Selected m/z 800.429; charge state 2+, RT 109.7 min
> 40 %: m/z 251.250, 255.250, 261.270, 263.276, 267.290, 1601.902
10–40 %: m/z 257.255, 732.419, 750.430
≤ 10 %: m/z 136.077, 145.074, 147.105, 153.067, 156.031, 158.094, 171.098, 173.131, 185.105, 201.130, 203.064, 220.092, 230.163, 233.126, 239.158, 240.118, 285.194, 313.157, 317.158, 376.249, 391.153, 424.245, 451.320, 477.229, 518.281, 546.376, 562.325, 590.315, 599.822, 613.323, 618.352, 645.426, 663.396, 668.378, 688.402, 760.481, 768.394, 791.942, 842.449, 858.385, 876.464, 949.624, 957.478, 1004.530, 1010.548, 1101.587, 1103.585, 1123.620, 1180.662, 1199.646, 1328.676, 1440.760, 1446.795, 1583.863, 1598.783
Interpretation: (tmtpro)-AVSTSPYLGSISN
P(correct): 0.90
PTMs: a TMTpro tag on the N-terminus
Elemental formula: C64[13C]7H115N15[15N]2O24
Share of listed intensity explained: 14%
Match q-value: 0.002
Protein match: Actin filament-associated protein 1 (Afap1, A0A8C2MWP3)
Measured neutral mass: 1598.843 Da
Cleavage: one end was not made by the enzyme
Identified fragments: 136.08 Imm-Y, 203.06 y2-17, 220.09 y2, 376.25 b1, 477.23 y5, 590.32 y6, 663.40 b4, 732.42 b5-18, 750.43 b5, 1010.55 b7, 1123.62 b8, 1180.66 b9

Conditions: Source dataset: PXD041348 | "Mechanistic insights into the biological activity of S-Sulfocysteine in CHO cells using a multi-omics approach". The sample comes from Cricetulus griseus. Conditions of this sample: run type: fraction series; strain: CHO-K1 GS; material: cells; extract: tryptic peptides, high pH reversed-phase fraction; fraction: fraction 2. Proteins were proteolysed with trypsin. Measured on timsTOF Pro.